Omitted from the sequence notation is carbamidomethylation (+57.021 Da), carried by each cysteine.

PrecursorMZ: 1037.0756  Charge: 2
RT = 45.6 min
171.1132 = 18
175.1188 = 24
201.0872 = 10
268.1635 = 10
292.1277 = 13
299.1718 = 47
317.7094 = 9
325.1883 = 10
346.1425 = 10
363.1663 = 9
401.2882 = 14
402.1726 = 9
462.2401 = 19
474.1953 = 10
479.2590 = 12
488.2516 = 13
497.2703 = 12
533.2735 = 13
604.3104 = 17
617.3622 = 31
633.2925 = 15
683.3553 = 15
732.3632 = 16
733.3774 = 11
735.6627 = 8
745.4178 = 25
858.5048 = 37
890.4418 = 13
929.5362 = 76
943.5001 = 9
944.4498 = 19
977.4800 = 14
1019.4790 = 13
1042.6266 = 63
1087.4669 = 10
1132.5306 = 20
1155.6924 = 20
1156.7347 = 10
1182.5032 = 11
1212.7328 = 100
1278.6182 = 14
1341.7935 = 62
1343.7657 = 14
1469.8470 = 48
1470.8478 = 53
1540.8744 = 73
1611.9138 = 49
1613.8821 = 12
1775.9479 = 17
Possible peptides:
#1 GLQYAAQEGLLALQSELLR (confidence 99%)
PTMs: none
Chemical formula: C92H153N25O29
Explained intensity: 65%
Backbone bonds with an ion: 14 of 18
Measured neutral mass: 2072.137 Da
Assigned peaks:
| m/z | ion |
|---|---|
| 171.1132 | b2 |
| 175.1188 | y1 |
| 292.1277 | int. QY |
| 299.1718 | b3 |
| 363.1663 | int. QYA |
| 401.2882 | y3 |
| 462.2401 | b4 |
| 533.2735 | b5 |
| 604.3104 | b6 |
| 617.3622 | y5 |
| 732.3632 | b7 |
| 745.4178 | y6 |
| 858.5048 | y7 |
| 929.5362 | y8 |
| 943.5001 | y17-NH3(2+) |
| 1042.6266 | y9 |
| 1212.7328 | y11 |
| 1469.8470 | y13 |
| 1470.8478 | y13 iso1 |
| 1540.8744 | y14 |
| 1611.9138 | y15 |

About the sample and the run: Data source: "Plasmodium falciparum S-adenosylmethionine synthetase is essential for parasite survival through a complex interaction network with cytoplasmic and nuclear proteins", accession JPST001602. Conditions of this sample: organism: Plasmodium falciparum; strain: NF54; extract: streptavidin pull-down of biotinylated proteins; method: nanoLC-MS/MS Orbitrap Exploris 480 DDA positive mode. Digestion protease: trypsin. Method used for fragmentation: HCD.